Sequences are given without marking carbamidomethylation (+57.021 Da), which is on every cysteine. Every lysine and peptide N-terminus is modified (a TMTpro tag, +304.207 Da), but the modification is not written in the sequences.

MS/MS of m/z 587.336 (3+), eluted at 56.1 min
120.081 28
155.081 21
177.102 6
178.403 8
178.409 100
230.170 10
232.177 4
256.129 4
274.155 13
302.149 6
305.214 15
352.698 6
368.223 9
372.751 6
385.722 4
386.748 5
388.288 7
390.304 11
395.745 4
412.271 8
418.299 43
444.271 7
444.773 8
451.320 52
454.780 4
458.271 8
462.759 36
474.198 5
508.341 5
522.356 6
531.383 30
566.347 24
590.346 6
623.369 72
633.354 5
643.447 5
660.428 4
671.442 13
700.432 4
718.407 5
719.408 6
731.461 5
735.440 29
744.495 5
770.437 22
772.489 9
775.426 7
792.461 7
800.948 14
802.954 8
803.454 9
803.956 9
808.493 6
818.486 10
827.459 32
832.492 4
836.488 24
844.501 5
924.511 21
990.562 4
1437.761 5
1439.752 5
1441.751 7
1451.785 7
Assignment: ILGM(+15.99)TPGFGDK (confident, 99%)
Modified residues: oxidation on M4 | Calculated monoisotopic mass: 1758.9835 Da | Cleavages seen: 9 of 10 | Protein match: Glutamate dehydrogenase 1, mitochondrial (GLUD1, P00367) | Position in protein: 292-302 | Precursor neutral mass: 1758.986 Da | Stretches of unproven order: G3-M4
Matched peaks:
y1: 451.320
y2: 566.347
y3: 623.369
y4: 770.437
y4(2+): 385.722
y5: 827.459
y6: 924.511
y6(2+): 462.759
b1: 418.299
b2: 531.383
b4: 735.440
b5: 836.488
b7: 990.562
b4-64: 671.442
b5-64: 772.489
a1: 390.304
a5: 808.493
internal PG: 155.081
internal TPG: 256.129
internal PGF: 302.149
internal PGFGD: 474.198
immonium F: 120.081
intact tag: 305.214

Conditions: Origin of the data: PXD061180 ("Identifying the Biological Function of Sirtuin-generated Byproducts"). This sample is of Homo sapiens origin. Recorded for this sample: strain: HCT116; material: cell lysate; extract: soluble fraction after 48-58 °C heat gradient; multiplexed treatments: water control, O-acetyl-ADP-ribose, ADP-ribose, nicotinamide, NAD, AMP (1 mM each). Digest: trypsin. Spectra were recorded on Orbitrap Fusion Lumos using HCD fragmentation.